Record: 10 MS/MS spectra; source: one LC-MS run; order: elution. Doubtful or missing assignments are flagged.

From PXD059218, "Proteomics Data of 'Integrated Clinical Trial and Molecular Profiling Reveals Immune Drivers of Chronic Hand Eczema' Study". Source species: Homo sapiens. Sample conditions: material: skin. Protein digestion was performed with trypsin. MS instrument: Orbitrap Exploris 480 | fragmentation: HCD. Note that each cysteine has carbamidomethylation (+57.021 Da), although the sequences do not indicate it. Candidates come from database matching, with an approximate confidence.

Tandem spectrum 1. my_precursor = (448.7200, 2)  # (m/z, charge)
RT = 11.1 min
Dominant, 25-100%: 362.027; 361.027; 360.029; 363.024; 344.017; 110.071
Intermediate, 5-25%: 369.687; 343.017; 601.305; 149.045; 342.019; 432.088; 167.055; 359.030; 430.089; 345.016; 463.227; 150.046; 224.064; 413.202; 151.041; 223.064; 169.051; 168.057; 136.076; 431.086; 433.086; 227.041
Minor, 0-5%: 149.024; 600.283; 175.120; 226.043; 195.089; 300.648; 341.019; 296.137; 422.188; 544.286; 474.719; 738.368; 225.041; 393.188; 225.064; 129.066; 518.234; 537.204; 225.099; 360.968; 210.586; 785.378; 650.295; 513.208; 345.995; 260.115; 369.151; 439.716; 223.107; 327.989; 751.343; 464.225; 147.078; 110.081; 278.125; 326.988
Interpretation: ASHGQSGPR 80%
Ion assignments: 110.071 [imm(H)], 369.687 [y7(2+)], 601.305 [y6], 413.202 [y8(2+)], 175.120 [y1], 296.137 [b3], 544.286 [y5], 738.368 [y7], 439.716 [prec-18(2+)], 278.125 [b3-18]

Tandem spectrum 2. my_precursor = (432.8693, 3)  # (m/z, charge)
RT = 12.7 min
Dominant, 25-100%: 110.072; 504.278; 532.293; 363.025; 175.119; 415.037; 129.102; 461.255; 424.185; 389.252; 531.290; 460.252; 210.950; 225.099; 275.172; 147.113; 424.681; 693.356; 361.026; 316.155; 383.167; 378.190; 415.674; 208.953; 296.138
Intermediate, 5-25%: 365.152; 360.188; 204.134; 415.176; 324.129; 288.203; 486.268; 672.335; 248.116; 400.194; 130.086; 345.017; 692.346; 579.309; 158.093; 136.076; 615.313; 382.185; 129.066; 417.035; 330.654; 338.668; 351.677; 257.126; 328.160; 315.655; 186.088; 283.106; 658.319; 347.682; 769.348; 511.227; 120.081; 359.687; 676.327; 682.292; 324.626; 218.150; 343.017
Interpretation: unknown

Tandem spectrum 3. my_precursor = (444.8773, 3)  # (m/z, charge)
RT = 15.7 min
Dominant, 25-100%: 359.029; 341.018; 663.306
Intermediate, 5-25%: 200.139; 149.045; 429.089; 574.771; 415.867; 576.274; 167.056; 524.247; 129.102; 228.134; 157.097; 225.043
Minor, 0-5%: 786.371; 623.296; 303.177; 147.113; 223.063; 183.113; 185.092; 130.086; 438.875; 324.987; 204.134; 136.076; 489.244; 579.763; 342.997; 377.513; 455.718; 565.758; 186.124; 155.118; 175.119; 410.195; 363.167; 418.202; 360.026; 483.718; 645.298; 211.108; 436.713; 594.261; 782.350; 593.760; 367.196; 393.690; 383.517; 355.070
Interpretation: SPTHREEEYGK 98%
Ion assignments: 574.771 [y9(2+)], 415.867 [y10(3+)], 524.247 [y8(2+)], 129.102 [y1-18], 157.097 [a2], 623.296 [y10(2+)], 147.113 [y1], 185.092 [b2], 130.086 [y1-17], 438.875 [prec-18(3+)], 204.134 [y2], 136.076 [imm(Y)], 455.718 [y7(2+)], 186.124 [y2-18], 410.195 [b7-18(2+)], 483.718 [b8(2+)], 594.261 [b10(2+) iso1], 593.760 [b10(2+)], 367.196 [y3], 383.517 [y9(3+)]

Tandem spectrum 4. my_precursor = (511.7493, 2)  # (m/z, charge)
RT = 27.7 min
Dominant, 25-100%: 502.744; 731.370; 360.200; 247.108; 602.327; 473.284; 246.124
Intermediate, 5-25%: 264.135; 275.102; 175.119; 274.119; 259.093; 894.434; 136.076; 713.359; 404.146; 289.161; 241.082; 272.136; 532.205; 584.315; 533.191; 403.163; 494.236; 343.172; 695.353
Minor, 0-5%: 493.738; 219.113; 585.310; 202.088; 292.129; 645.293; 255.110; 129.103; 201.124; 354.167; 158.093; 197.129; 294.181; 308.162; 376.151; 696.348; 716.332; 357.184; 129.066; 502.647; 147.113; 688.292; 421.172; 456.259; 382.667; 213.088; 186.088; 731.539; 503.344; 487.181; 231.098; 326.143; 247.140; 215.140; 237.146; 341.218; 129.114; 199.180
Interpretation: QYEEIANR 99%
Ion assignments: 502.744 [prec-18(2+)], 731.370 [y6], 360.200 [y3], 602.327 [y5], 473.284 [y4], 264.135 [a2], 275.102 [b2-17], 175.119 [y1], 274.119 [b2-18], 259.093 [internal EE], 894.434 [y7], 136.076 [imm(Y)], 713.359 [y6-18], 404.146 [b3-17], 289.161 [y2], 241.082 [internal EE-18], 272.136 [y2-17], 532.205 [b4-18], 584.315 [y5-18], 533.191 [b4-17], 403.163 [b3-18], 343.172 [y3-17], 292.129 [b2], 645.293 [b5-18], 158.093 [y1-17], 716.332 [b6-18], 357.184 [y6-18(2+)], 421.172 [b3], 456.259 [y4-17], 186.088 [internal AN], 231.098 [internal EE-28], 237.146 [y4(2+)], 129.114 [imm(R)]

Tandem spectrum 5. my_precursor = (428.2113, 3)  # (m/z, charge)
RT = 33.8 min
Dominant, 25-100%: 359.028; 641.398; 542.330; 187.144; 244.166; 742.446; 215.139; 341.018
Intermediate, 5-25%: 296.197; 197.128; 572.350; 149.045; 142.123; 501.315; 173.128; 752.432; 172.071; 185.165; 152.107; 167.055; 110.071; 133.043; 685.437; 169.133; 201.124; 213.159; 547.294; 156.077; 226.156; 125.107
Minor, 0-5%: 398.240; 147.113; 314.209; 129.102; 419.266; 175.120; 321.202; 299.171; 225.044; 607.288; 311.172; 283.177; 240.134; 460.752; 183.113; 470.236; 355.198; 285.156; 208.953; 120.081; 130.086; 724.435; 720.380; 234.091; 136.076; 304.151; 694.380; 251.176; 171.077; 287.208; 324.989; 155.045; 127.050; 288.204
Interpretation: CTTSILHNLSH 50%
Ion assignments: 110.071 [imm(H)], 133.043 [a1], 156.077 [y1], 460.752 [y8(2+)], 470.236 [y4], 720.380 [y6], 234.091 [a2], 304.151 [y5(2+)]

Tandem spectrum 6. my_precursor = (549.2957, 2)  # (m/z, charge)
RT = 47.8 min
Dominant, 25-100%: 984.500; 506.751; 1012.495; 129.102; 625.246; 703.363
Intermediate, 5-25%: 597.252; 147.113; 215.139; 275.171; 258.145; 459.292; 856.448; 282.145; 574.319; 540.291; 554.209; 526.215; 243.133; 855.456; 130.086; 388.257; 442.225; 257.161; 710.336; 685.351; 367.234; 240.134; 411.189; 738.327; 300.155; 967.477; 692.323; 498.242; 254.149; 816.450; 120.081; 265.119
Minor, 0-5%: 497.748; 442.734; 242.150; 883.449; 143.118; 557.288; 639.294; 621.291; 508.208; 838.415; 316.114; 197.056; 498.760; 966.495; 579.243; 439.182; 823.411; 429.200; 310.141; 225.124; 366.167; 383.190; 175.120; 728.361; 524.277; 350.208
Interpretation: none found

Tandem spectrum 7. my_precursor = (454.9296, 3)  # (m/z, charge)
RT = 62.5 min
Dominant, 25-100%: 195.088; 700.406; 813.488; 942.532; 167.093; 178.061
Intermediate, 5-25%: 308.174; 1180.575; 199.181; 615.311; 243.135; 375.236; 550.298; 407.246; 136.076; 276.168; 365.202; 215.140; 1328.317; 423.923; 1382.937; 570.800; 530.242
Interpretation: GHILELLT(-h2o)EVTR 55%; alternatively GHILELLTE(-h2o)VTR 35%
The peaks do not settle the modification site.
Ion assignments (best match): 195.088 [b2], 700.406 [y6], 813.488 [y7], 942.532 [y8], 167.093 [a2], 308.174 [b3], 243.135 [internal LE], 375.236 [y3], 550.298 [b5], 407.246 [y7(2+)], 276.168 [y2], 215.140 [internal LE-28]

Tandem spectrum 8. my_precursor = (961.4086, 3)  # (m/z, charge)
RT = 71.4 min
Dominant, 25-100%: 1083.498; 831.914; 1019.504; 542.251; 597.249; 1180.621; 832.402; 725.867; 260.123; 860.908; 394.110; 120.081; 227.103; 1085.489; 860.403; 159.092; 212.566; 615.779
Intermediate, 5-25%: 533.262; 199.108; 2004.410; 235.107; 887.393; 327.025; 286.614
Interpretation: DMM(ox)SEIDRDGNGTVDFPEFLGM(diox)MAR 20%; alternatively DM(ox)MSEIDRDGNGTVDFPEFLGMM(diox)AR 10%; alternatively DM(ox)MSEIDRDGNGTVDFPEFLGM(diox)MAR 10%
The peaks do not settle the modification site.
Ion assignments (best match): 1083.498 [y9], 542.251 [y9(2+)], 597.249 [y5], 394.110 [b3], 120.081 [imm(F)], 615.779 [y10(2+)], 887.393 [y16(2+)]

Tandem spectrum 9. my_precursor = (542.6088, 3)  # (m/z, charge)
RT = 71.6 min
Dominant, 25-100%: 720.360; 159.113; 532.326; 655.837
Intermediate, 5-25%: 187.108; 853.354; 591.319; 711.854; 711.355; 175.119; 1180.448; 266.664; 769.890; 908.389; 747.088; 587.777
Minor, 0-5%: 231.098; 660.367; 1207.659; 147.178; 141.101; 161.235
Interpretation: SVEEVASEIQPFLR with a sodium ion in place of a proton (+21.982 Da); the site is not settled 90%
Ion assignments: 720.360 [y12(2+)], 159.113 [a2], 532.326 [y4], 655.837 [y11(2+)], 187.108 [b2], 853.354 [b8], 591.319 [y10(2+)], 711.854 [y12-17(2+)], 711.355 [y12-18(2+)], 175.119 [y1], 266.664 [y4(2+)], 769.890 [y13(2+)]

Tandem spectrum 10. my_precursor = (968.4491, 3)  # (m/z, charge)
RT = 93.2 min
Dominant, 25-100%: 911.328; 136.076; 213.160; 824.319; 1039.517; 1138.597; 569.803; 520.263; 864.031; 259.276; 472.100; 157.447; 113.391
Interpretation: QPGCLLEQLVLYDIYWSEEM(ox)EDR at M+1 60%
Ion assignments: 911.328 [y7], 136.076 [imm(Y)], 213.160 [internal LV], 824.319 [y6], 1039.517 [b9], 1138.597 [b10]